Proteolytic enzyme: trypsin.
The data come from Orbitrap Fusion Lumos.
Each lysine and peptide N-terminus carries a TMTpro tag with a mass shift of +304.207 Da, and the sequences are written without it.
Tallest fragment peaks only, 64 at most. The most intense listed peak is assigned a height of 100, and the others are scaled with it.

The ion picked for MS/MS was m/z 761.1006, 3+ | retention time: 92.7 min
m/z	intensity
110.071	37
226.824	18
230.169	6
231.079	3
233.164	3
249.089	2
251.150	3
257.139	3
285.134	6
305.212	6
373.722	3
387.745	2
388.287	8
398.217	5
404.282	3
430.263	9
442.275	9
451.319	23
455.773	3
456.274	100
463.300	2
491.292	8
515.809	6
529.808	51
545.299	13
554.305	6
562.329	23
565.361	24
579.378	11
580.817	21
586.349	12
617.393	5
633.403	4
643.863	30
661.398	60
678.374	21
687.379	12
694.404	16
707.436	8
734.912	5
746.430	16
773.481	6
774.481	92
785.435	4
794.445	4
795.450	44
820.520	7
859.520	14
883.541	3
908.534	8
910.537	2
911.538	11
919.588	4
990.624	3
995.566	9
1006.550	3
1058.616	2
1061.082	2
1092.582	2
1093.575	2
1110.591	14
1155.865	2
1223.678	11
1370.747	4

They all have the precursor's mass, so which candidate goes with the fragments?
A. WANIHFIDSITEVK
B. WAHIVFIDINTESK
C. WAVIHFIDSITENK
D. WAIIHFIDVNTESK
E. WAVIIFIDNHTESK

C - WAVIHFIDSITENK.

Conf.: confident
Assigned peaks: b5++ = 456.274 | b4 = 774.481 | b3 = 661.398 | b6++ = 529.808 | y4 = 795.450 | immonium H = 110.071 | b8++ = 643.863 | y2 = 565.361 | y1 = 451.319 | b2 = 562.329 | b9-H2O++ = 678.374 | y3 = 694.404 | y7 = 1110.591 | b7++ = 586.349 | b9++ = 687.379 | b5 = 911.538 | y8 = 1223.678 | y6 = 995.566 | b1 = 491.292 | y5 = 908.534 | whole tag = 305.212 | int(HF) = 285.134 | b10-H2O++ = 734.912 | int(IHF) = 398.217 | a3 = 633.403 | b11-H2O++ = 785.435 | y9 = 1370.747 | b11++ = 794.445 | int(HF-CO) = 257.139 | a5 = 883.541 | int(IH) = 251.150 | a1 = 463.300 | y7-NH3 = 1093.575 | y7-H2O = 1092.582 | b6 = 1058.616
Another precursor seems to contribute: AGIAEIM[Oxidation]TALAVLQQK, charge 3, m/z 761.12; its peaks: y2 = 579.378 | b4 = 617.393 | y3 = 707.436 | b5 = 746.430 | y4 = 820.520 | b6 = 859.520 | y5 = 919.588 | y6 = 990.624 | b7 = 1006.550